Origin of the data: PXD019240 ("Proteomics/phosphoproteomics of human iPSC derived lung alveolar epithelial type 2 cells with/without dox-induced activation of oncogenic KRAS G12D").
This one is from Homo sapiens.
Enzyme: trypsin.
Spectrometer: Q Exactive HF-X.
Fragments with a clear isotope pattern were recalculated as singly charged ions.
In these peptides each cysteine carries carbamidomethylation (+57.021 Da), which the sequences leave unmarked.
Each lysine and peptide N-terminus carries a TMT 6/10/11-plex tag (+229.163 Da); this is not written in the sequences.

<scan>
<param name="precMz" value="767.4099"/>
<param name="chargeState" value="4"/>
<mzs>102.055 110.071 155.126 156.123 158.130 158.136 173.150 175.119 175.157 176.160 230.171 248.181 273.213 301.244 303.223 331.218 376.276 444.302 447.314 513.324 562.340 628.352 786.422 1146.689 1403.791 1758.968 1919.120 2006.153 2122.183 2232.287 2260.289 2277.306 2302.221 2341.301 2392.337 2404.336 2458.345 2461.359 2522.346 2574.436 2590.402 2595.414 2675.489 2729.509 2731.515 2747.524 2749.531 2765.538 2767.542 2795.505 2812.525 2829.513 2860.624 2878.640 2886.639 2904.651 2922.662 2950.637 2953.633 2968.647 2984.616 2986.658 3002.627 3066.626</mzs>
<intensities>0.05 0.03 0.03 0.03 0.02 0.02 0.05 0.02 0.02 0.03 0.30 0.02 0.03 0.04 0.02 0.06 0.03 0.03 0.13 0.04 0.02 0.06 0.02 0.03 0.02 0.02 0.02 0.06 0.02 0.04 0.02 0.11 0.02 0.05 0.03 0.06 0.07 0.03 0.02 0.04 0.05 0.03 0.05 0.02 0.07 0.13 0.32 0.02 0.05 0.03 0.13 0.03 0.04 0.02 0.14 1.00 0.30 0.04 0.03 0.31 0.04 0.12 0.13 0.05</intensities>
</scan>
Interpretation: TIS[Phospho]DGTISASKQESGKM[Oxidation]DAK - leaning, 70%; else TISDGT[Phospho]ISASKQESGKM[Oxidation]DAK - doubtful, 5%; else TISDGTIS[Phospho]ASKQESGKM[Oxidation]DAK - doubtful, 5%
Measured neutral mass: 3065.610 Da
Annotated peaks (first sequence): y1 +K at 376.276 | y2 +A at 447.314 | y3 +D at 562.340 | y16 at 2341.301 | b1 +T at 331.218 | b2 +I at 444.302 | y7-CH4SO at 1146.689 | y9-CH4SO at 1403.791 | y12-CH4SO at 1919.120 | y13-CH4SO at 2006.153 | y16-CH4SO at 2277.306 | y17-CH4SO at 2392.337 | b3-H3PO4 at 513.324 | b4-H3PO4 at 628.352 | b6-H3PO4 at 786.422 | b13-H3PO4 at 1758.968 | b16-H3PO4 at 2260.289 | b18-H3PO4 at 2522.346 | a1 at 303.223 | parent at 3066.626 | Imm-E at 102.055 | tag ion at 230.171